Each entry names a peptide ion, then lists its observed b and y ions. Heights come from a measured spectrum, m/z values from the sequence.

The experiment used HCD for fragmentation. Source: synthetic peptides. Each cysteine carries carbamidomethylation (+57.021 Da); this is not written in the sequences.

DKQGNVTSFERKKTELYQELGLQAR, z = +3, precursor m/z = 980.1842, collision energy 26
175.1190 50 y(1)
244.1292 70 b(2)
372.1878 70 b(3)
374.2146 20 y(3)
543.2521 20 b(5)
544.3202 60 y(5)
642.3206 30 b(6)
657.4042 50 y(6)
759.9048 80 b(13)++
786.4468 40 y(7)
810.4286 40 b(14)++
874.9500 30 b(15)++
914.5054 80 y(8)
917.0207 40 y(15)++
931.4919 60 b(16)++
1013.0236 60 b(17)++
1077.0529 40 b(18)++
1077.5687 100 y(9)
1098.5922 30 y(18)++
1141.5742 40 b(19)++
1149.1161 80 y(19)++
1190.6528 30 y(10)
1198.6503 60 y(20)++
1255.6718 20 y(21)++
1284.1825 50 y(22)++
1348.2118 40 y(23)++

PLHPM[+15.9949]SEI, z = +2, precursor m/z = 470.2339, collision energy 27
132.1019 75 y(1)
296.6492 20 b(5)++
340.1653 30 b(6)++
348.2030 79 b(3)
404.6866 69 b(7)++
592.2912 48 b(5)
679.3232 29 b(6)
808.3658 100 b(7)

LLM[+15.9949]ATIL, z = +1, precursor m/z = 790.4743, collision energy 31
227.1754 38 b(2)
346.2336 4 y(3)
374.2108 100 b(3)
445.2479 35 b(4)
546.2956 55 b(5)
659.3796 10 b(6)
677.3902 7 y(6)

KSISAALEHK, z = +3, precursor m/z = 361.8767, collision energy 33
142.5895 3 y(2)++
147.1128 26 y(1)
216.1343 8 b(2)
263.6528 11 y(4)++
284.1717 100 y(2)
299.1714 8 y(5)++
329.2183 14 b(3)
334.6899 3 y(6)++
336.2080 1 b(7)++
413.2143 39 y(3)
416.2504 17 b(4)
487.2875 37 b(5)
526.2984 53 y(4)
558.3246 13 b(6)
597.3355 39 y(5)
668.3726 11 y(6)
755.4046 28 y(7)

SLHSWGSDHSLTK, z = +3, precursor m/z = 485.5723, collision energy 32
147.1128 93 y(1)
201.1234 29 b(2)
248.1605 45 y(2)
293.1714 42 y(5)++
338.1823 75 b(3)
361.2445 16 y(3)
394.2009 7 y(7)++
422.7116 9 y(8)++
425.2143 20 b(4)
448.2766 64 y(4)
504.2201 42 b(9)++
515.7513 27 y(9)++
547.7361 55 b(10)++
559.2673 62 y(10)++
604.2782 20 b(11)++
627.7968 58 y(11)++
787.3945 9 y(7)
844.4159 100 y(8)
870.3741 31 b(8)
1030.4952 16 y(9)
1117.5272 25 y(10)

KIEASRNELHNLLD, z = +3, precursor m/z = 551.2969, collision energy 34
134.0448 20 y(1)
242.1863 9 b(2)
247.1288 48 y(2)
371.2289 5 b(3)
464.7460 9 b(8)++
521.2880 23 b(9)++
589.8174 84 b(10)++
611.3148 2 y(5)
646.8389 100 b(11)++
703.3810 23 b(12)++
705.8522 7 y(12)++
762.3943 7 y(13)++
928.4847 5 b(8)
1041.5687 7 b(9)

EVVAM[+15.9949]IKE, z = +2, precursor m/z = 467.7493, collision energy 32
148.0604 12 y(1)
229.1183 27 b(2)
276.1554 52 y(2)
304.1596 6 y(5)++
328.1867 2 b(3)
353.6938 10 y(6)++
389.2395 34 y(3)
399.2238 4 b(4)
403.2280 5 y(7)++
536.2748 38 y(4)
607.3120 100 y(5)
706.3804 62 y(6)

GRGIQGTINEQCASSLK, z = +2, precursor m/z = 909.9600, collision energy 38
147.1128 82 y(1)
214.1299 13 b(2)
260.1969 46 y(2)
347.2289 61 y(3)
384.2354 22 b(4)
434.2609 57 y(4)
449.2487 6 b(9)++
505.2980 26 y(5)
512.2939 44 b(5)
513.7700 33 b(10)++
569.3154 14 b(6)
577.7993 21 b(11)++
657.8146 20 b(12)++
665.3287 32 y(6)
670.3631 33 b(7)
783.4471 71 b(8)
793.3873 19 y(7)
897.4901 77 b(9)
1026.5327 100 b(10)
1036.4728 8 y(9)
1154.5913 68 b(11)
1307.6260 9 y(12)
1314.6219 7 b(12)
1385.6591 9 b(13)